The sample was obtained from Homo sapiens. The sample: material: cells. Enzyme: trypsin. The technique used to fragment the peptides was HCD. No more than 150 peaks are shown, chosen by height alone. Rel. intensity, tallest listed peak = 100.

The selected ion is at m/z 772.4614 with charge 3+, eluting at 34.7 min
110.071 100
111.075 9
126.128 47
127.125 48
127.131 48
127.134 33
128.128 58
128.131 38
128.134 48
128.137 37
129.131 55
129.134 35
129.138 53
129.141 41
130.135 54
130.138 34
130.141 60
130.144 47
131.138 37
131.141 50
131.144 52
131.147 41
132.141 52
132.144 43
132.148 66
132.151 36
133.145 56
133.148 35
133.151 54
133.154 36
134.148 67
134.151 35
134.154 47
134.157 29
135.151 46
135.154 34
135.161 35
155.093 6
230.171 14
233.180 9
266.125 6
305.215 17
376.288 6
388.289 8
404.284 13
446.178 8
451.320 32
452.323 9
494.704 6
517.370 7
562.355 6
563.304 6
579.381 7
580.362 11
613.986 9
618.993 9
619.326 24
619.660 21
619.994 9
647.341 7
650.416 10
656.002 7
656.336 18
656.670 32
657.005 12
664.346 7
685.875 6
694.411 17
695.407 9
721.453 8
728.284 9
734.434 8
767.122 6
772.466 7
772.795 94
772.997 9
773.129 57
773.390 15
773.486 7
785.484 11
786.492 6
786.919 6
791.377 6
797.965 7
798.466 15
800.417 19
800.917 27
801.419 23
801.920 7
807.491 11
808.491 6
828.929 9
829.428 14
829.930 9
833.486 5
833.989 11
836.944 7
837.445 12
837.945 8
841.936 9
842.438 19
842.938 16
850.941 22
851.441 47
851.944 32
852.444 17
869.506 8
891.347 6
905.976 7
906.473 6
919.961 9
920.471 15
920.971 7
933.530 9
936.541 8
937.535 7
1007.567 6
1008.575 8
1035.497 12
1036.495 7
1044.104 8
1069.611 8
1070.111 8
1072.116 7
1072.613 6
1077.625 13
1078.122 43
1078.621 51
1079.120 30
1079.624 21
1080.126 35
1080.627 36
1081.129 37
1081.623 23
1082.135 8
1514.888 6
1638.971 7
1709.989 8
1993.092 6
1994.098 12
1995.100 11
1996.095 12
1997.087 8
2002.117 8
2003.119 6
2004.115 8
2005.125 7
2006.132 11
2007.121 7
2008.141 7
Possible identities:
- [+304.2071]-VIERPPLTQQQAAQK[+304.2071] - 90%
Modified residues: a TMTpro tag on the N-terminus and a TMTpro tag on K15
Mass error: +0.2 ppm
Matched intensity: 54%
Bonds covered: 6 of 14
Species: Homo sapiens
Measured neutral mass: 2314.362 Da
Peak identities: 134.148 = tag reporter, 132.148 = tag reporter, 130.141 = tag reporter, 128.128 = tag reporter, 133.145 = tag reporter, 129.131 = tag reporter, 133.151 = tag reporter, 130.135 = tag reporter, 129.138 = tag reporter, 131.144 = tag reporter, 132.141 = tag reporter, 131.141 = tag reporter, 128.134 = tag reporter, 127.125 = tag reporter, 127.131 = tag reporter, 134.154 = tag reporter, 130.144 = tag reporter, 126.128 = tag reporter, 135.151 = tag reporter, 132.144 = tag reporter, 131.147 = tag reporter, 129.141 = tag reporter, 128.131 = tag reporter, 131.138 = tag reporter, 128.137 = tag reporter, 132.151 = tag reporter, 133.154 = tag reporter, 134.151 = tag reporter, 129.134 = tag reporter, 133.148 = tag reporter, 135.161 = tag reporter, 135.154 = tag reporter, 130.138 = tag reporter, 127.134 = tag reporter, 451.320 = y1, 134.157 = tag reporter, 305.215 = tag ion, 404.284 = b1, 785.484 = b4-NH3, 650.416 = y3, 452.323 = y1 isotope, 721.453 = y4, 797.965 = b11++, 772.466 = precursor+++, 579.381 = y2, 517.370 = b2, 786.492 = b4-NH3 isotope, 376.288 = a1, 562.355 = y2-NH3, 833.486 = b12++